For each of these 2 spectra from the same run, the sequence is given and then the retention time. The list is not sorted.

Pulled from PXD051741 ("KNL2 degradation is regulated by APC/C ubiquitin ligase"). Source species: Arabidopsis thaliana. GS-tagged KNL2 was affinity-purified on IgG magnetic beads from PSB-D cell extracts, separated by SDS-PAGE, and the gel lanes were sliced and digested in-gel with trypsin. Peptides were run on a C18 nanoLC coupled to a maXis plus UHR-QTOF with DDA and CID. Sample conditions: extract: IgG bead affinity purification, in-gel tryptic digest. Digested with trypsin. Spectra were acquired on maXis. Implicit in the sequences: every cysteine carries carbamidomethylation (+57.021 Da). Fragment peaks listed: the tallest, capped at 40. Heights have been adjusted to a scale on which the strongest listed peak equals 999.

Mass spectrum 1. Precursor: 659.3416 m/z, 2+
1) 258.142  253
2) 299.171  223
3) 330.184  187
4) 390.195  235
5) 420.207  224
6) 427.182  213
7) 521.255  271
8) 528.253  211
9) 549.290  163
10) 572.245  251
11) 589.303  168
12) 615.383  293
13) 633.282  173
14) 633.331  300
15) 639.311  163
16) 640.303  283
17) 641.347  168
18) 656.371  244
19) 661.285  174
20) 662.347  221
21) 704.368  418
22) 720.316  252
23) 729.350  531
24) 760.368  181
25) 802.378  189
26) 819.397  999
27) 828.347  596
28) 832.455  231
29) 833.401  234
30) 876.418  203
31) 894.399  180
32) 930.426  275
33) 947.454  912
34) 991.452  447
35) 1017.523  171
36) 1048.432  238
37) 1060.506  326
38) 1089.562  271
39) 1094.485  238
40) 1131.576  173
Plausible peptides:
1) SVALQN[Deamidated]ATNSGVR - high, 99%
Marked peaks: 258.14 b3, 633.33 y6, 704.37 y7, 819.40 y8, 930.43 y9-NH3, 947.45 y9, 1131.58 y11
Recorded at 27.4 min

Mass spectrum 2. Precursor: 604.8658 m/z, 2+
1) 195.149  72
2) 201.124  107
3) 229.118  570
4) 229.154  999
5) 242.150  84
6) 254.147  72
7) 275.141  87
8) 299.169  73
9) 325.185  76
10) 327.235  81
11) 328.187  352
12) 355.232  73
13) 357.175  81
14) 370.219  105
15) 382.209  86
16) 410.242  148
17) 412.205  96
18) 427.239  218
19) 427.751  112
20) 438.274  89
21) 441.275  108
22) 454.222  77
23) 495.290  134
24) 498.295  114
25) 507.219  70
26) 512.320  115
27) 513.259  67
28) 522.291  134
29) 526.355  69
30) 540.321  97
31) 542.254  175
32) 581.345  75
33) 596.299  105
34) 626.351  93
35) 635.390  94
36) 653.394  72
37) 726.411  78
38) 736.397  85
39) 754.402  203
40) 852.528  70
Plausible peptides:
1) DLVLGQGALIPL - high, 99%
Marked peaks: 201.12 a2, 229.12 b2, 229.15 y2, 242.15 int(GAL), 299.17 int(LGQ), 328.19 b3, 355.23 int(GALI), 441.28 b4, 498.30 b5, 526.36 y5, 626.35 b6, 726.41 a8, 736.40 b8-H2O, 754.40 b8
Recorded at 83.3 min